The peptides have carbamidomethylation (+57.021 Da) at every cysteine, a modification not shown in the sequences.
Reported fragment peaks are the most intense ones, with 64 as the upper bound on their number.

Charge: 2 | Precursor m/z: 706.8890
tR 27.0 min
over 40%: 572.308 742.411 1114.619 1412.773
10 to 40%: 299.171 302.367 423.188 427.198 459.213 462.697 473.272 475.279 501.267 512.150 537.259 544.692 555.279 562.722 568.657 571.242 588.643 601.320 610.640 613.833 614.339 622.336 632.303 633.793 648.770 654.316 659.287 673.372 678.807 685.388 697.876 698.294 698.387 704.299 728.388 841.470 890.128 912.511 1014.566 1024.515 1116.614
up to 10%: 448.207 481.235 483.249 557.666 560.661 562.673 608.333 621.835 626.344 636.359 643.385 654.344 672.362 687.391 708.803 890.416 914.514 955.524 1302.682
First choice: LGQTTAVGIGGDPVK - 0.99
Chemical formula: C61H105N17O21; Calculated monoisotopic mass: 1411.7671 Da; Bonds covered: 8 of 14; Taxon: Caulobacter vibrioides; Precursor neutral mass: 1411.763 Da; Cleavage: one end was not made by the enzyme
Assigned peaks: [(299.171, "b3"), (473.272, "a5"), (483.249, "b5-H2O"), (501.267, "b5"), (555.279, "b6-NH3"), (572.308, "b6"), (621.835, "y13++"), (654.344, "b7-NH3"), (685.388, "y7"), (697.876, "precursor-H2O++"), (698.387, "precursor-NH3++"), (728.388, "b8"), (742.411, "y8"), (841.470, "b9"), (912.511, "y10"), (955.524, "b11"), (1114.619, "y12"), (1412.773, "precursor")]

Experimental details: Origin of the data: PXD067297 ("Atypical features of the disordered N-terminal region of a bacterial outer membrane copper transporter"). organism=Caulobacter vibrioides NA1000. Experimental condition: strain: NA1000; medium: PYE. Protease: trypsin. Instrument of acquisition: timsTOF Pro.